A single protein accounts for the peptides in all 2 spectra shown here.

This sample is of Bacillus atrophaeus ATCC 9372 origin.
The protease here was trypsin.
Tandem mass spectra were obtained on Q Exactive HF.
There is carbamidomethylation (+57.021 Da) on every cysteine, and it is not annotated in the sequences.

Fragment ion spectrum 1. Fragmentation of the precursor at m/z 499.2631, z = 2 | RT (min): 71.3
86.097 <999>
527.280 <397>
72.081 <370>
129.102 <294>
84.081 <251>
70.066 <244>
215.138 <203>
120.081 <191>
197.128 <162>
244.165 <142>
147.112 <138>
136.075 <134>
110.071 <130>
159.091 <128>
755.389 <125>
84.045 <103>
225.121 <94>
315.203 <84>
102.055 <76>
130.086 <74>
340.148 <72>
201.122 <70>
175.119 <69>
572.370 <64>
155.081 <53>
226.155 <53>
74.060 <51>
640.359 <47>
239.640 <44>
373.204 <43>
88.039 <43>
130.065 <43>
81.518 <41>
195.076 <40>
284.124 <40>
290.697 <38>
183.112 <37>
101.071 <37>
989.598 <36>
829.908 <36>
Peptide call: ELDLPDAPK
P(correct): 0.99
Peak assignments: 70.066 [Imm-P], 84.045 [Imm-E-H2O], 84.081 [Imm-K-NH3], 86.097 [Imm-L/I], 88.039 [Imm-D], 102.055 [a1], 129.102 [y1-H2O], 130.086 [y1-NH3], 147.112 [y1], 215.138 [a2], 225.121 [b2-H2O], 226.155 [y2-H2O], 244.165 [y2], 284.124 [internal-PDA], 315.203 [y3], 340.148 [b3-H2O], 527.280 [y5], 640.359 [y6], 755.389 [y7]

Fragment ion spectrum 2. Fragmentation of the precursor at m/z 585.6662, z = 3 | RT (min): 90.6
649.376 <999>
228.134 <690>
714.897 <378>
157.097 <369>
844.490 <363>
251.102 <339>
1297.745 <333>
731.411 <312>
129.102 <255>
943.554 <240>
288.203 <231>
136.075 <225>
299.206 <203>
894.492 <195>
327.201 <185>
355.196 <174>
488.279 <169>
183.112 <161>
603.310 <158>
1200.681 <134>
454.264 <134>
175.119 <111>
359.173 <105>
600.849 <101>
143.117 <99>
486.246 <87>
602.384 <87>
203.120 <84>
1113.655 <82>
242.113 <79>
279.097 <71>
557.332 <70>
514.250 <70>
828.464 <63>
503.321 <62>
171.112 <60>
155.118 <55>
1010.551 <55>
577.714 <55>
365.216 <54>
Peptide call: VGAVMPSGLVIKDAELR
P(correct): 0.99
Peak assignments: 129.102 [a2], 143.117 [internal-AV-CO], 157.097 [b2], 171.112 [internal-AV], 175.119 [y1], 228.134 [b3], 242.113 [internal-PSG], 288.203 [y2], 299.206 [a4], 327.201 [b4], 355.196 [internal-PSGL], 359.173 [internal-GAVM], 454.264 [internal-PSGLV], 488.279 [y4], 557.332 [y10^2], 600.849 [y11^2], 603.310 [y5], 649.376 [y12^2], 714.897 [y13^2], 731.411 [y6], 828.464 [y16^2], 844.490 [y7], 943.554 [y8], 1113.655 [y10], 1200.681 [y11], 1297.745 [y12]

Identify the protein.
tRNA-binding domain-containing protein (BATR1942_12715, A0ABM5LZX0).

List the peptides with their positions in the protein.
VGAVMPSGLVIKDAELR (145-161), ELDLPDAPK (174-182).

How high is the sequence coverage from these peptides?
Sequence coverage is 13% (26 of 201 residues).